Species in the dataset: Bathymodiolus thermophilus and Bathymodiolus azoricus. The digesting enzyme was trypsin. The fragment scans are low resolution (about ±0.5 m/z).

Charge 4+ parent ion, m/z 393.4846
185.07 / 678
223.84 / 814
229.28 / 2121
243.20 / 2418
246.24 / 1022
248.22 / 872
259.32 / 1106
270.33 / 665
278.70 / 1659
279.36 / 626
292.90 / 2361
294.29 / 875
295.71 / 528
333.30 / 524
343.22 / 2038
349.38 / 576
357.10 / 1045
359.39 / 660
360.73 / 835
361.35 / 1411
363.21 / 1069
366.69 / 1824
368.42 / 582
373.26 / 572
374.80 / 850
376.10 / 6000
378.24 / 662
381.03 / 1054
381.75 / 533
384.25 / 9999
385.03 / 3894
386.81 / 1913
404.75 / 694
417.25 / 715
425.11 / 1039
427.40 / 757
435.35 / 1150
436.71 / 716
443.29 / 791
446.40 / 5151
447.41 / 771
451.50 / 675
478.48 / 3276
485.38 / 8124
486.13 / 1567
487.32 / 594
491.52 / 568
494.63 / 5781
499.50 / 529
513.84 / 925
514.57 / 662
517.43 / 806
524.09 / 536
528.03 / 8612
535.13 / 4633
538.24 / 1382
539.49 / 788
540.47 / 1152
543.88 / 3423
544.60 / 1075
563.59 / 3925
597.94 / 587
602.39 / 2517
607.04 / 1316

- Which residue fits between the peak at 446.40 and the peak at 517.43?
  Between the peaks lies a gap of 71.03, matching alanine (A), for which the residue mass is 71.04.

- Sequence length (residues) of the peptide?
  15 residues long.

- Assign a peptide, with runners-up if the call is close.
  VKDAAVNKEVASLVK
Probability: 99%

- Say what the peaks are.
  y4(2+) = 223.84; b5(2+) = 243.20; y2 = 246.24; b6(2+) = 292.90; b3 = 343.22; y3 = 359.39; y7(2+) = 373.26; b11(3+) = 376.10; y4 = 446.40; y4 iso1 = 447.41; b9(2+) = 478.48; b5 = 485.38; y9(2+) = 494.63; y5 = 517.43; b10(2+) = 528.03; y10(2+) = 543.88; b11(2+) = 563.59; b12(2+) = 607.04

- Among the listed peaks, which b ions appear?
  b3, b5, b6, b9, b10, b11 and b12.